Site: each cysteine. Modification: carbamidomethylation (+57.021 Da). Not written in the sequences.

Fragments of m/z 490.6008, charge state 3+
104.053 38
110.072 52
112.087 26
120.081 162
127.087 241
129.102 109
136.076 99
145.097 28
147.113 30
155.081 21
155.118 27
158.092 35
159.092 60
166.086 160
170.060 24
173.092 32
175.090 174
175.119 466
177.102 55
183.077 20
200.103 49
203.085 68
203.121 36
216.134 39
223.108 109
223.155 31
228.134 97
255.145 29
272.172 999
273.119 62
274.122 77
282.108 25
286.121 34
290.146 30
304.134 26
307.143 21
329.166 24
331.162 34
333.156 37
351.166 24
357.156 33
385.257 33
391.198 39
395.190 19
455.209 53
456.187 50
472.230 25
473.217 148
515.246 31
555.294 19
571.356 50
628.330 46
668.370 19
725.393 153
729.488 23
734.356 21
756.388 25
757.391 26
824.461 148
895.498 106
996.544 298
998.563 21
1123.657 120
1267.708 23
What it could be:
- AMTAVGSIVRPDPR, good
Chemical formula: C62H108N20O19S
Precursor mass error: -1.0 ppm
Explained intensity: 41%
Backbone bonds with an ion: 4 of 13
Protein: FGGY carbohydrate kinase domain-containing protein (NEMVEDRAFT_v1g199753, A7RNK8)
Residues: 514-527
Species: Nematostella vectensis
Measured neutral mass: 1468.781 Da
Ion assignments:
104.053 38 imm. M
110.072 52 ?
112.087 26 imm. R-NH3
120.081 162 ?
127.087 241 ?
129.102 109 ?
136.076 99 ?
145.097 28 internal TA-CO
147.113 30 ?
155.081 21 internal TA-H2O
155.118 27 ?
158.092 35 y1-NH3
159.092 60 ?
166.086 160 ?
170.060 24 ?
173.092 32 internal TA
175.090 174 a2
175.119 466 y1
177.102 55 ?
183.077 20 ?
200.103 49 ?
203.085 68 b2
203.121 36 ?
216.134 39 ?
223.108 109 ?
223.155 31 ?
228.134 97 internal AVG
255.145 29 y2-NH3
272.172 999 y2
273.119 62 ?
274.122 77 ?
282.108 25 ?
286.121 34 b3-H2O
290.146 30 ?
304.134 26 b3
307.143 21 ?
329.166 24 ?
331.162 34 ?
333.156 37 ?
351.166 24 ?
357.156 33 b4-H2O
385.257 33 ?
391.198 39 ?
395.190 19 ?
455.209 53 ?
456.187 50 ?
472.230 25 ?
473.217 148 ?
515.246 31 ?
555.294 19 ?
571.356 50 ?
628.330 46 ?
668.370 19 ?
725.393 153 ?
729.488 23 ?
734.356 21 ?
756.388 25 ?
757.391 26 ?
824.461 148 ?
895.498 106 ?
996.544 298 ?
998.563 21 ?
1123.657 120 ?
1267.708 23 y12

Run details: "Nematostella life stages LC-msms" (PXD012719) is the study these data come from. Source species: Nematostella vectensis. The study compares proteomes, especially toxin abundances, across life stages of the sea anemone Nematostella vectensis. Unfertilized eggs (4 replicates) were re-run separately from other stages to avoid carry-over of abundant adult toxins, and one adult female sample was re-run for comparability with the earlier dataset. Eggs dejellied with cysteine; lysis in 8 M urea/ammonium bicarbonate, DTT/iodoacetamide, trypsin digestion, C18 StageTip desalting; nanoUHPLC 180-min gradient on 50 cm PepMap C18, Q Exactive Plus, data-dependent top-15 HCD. Digestion enzyme: trypsin. Charge deconvolution was applied to those fragments whose charge was readable.